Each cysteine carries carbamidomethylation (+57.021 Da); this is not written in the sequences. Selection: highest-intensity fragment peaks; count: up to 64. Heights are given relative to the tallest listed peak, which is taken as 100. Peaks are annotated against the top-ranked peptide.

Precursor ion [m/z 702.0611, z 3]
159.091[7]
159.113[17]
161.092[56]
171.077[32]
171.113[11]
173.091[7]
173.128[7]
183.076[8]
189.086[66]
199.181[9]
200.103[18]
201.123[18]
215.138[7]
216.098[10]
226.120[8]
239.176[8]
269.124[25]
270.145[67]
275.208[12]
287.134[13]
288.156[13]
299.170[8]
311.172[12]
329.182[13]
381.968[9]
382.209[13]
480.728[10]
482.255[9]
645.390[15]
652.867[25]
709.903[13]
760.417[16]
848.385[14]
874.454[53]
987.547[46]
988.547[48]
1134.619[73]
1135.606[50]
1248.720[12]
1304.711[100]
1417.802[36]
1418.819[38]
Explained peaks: y2 +KK (275.208), y5 +QEL (645.390), y6 +D (760.417), y7 +N (874.454), y8 +L (987.547), y9 +F (1134.619), y11 +GL (1304.711), y11^2 (652.867), y12 +I (1417.802), b2 +TS (189.086), b3 +V (288.156), b2-H2O (171.077), b3-H2O (270.145), a2 (161.092), internal VA (171.113), internal SL-CO (173.128), internal AQ (200.103), internal SL (201.123), internal QS (216.098), internal AQS-H2O (269.124), internal AQS (287.134), internal VAQ (299.170), internal QSL-H2O (311.172), internal QSL (329.182), y8 13C (988.547)
Call: TSVAQSLIGLFLNDQELKK
Assignment confidence: near certain, 99%
Mods: none; Theoretical neutral mass: 2103.1576 Da; Error: +1.9 ppm; Explained intensity: 77%; Protein: Fatty acid oxidation complex subunit alpha (fadB, Q9HZJ2); Taxon: Pseudomonas aeruginosa; Neutral mass: 2103.161 Da

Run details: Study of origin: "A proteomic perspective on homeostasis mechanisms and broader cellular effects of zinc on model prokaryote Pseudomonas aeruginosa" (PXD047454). Sample from Pseudomonas aeruginosa PAO1. Proteolysis was carried out with trypsin. Note that the instrument was Q Exactive.